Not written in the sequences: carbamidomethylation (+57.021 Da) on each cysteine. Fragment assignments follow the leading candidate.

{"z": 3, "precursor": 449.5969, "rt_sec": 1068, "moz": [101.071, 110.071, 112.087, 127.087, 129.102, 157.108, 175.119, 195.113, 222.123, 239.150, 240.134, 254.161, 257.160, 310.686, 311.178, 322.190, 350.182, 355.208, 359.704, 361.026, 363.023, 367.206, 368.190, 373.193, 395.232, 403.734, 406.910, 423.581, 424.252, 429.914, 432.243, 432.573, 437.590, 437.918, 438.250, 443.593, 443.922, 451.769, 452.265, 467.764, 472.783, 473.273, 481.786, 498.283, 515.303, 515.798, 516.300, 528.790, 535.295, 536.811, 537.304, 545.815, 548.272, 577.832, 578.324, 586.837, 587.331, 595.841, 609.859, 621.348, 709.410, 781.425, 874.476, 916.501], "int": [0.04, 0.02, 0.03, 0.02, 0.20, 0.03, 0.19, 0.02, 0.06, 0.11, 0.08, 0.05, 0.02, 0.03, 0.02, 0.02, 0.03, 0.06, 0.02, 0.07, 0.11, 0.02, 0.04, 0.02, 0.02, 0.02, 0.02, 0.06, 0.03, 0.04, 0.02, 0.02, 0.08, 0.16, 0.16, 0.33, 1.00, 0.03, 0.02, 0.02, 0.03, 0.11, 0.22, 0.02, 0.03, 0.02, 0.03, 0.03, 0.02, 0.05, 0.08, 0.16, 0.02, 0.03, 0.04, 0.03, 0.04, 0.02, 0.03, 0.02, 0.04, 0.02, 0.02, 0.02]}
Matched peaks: y1 = 175.119 | y4 = 515.303 | y6 = 709.410 | y6 2+ = 355.208 | y8 2+ = 481.786 | y9 2+ = 545.815 | y10 2+ = 609.859 | y10 3+ = 406.910 | b2 = 257.160 | b10 2+ = 586.837 | y1-H2O = 157.108 | y4-NH3 = 498.283 | y7-H2O 2+ = 424.252 | y8-H2O 2+ = 472.783 | y8-NH3 2+ = 473.273 | y9-H2O 2+ = 536.811 | y9-NH3 2+ = 537.304 | b2-H2O = 239.150 | b2-NH3 = 240.134 | b3-H2O = 367.206 | b3-NH3 = 368.190 | b5-NH3 = 621.348 | b5-H2O 2+ = 310.686 | b5-NH3 2+ = 311.178 | b6-NH3 2+ = 359.704 | b10-H2O 2+ = 577.832 | b10-NH3 2+ = 578.324 | a1 = 101.071 | parent-H2O 3+ = 443.593 | parent-NH3 3+ = 443.922 | PP internal = 195.113 | PR internal = 254.161 | PPPSR internal = 535.295 | imm. R-NH3 = 112.087
Top candidate: QKQPRPPPSRR, near certain, 99%
Molecular formula: C57H99N23O15
Error: -0.2 ppm
Share of listed intensity explained: 69%
Backbone bonds with an ion: 6 of 10
Source protein: Adipocyte enhancer-binding protein 1 (AEBP1, Q8IUX7)
Protein's organism: Homo sapiens
Measured neutral mass: 1345.769 Da

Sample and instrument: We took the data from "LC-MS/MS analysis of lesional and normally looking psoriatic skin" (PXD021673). Sampled organism(s): Homo sapiens. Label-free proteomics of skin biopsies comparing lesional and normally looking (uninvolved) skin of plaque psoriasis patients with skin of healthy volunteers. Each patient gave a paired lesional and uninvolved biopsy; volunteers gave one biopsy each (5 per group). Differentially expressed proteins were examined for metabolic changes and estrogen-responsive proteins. Recorded for this sample: material: healthy skin; clinical group: healthy volunteer. Enzyme: trypsin. Instrument: Q Exactive (fragmentation by HCD).